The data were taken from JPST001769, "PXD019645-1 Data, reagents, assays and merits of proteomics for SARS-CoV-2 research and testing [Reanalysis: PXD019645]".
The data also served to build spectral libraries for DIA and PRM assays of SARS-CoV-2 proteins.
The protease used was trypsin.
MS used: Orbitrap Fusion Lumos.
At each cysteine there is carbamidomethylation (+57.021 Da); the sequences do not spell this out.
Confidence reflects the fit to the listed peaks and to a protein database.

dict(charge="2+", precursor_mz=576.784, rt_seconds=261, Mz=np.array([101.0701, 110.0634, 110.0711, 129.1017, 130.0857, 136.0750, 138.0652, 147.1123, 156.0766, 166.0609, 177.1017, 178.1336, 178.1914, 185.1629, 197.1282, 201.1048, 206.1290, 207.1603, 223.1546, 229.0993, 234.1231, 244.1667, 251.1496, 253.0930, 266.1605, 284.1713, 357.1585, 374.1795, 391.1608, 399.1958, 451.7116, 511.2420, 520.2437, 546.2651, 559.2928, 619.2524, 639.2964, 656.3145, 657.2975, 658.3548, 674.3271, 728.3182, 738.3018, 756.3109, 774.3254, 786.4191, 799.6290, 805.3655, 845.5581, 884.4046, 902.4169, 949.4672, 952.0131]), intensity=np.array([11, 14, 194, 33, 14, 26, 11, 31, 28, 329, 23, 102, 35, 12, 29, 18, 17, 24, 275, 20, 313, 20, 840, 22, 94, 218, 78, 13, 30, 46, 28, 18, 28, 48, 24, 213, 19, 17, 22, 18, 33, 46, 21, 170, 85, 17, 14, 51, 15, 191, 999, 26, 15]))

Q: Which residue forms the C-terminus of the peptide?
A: Lysine, written K.

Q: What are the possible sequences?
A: LHPMQFDHK
Match confidence: firm, 99%

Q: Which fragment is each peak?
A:
* 101.0701 = Q immonium
* 110.0711 = H immonium
* 129.1017 = y1-H2O
* 130.0857 = y1-NH3
* 147.1123 = y1
* 201.1048 = PM-CO internal
* 223.1546 = a2
* 229.0993 = PM internal
* 251.1496 = b2
* 253.0930 = DH internal
* 266.1605 = y2-H2O
* 284.1713 = y2
* 357.1585 = PMQ internal
* 391.1608 = QFD internal
* 399.1958 = y3
* 451.7116 = y7++
* 520.2437 = y8++
* 546.2651 = y4
* 619.2524 = PMQFD internal
* 656.3145 = y5-H2O
* 657.2975 = y5-NH3
* 674.3271 = y5
* 756.3109 = PMQFDH internal
* 805.3655 = y6
* 884.4046 = y7-H2O
* 902.4169 = y7

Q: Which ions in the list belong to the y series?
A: y1, y2, y3, y4, y5, y6, y7 and y8.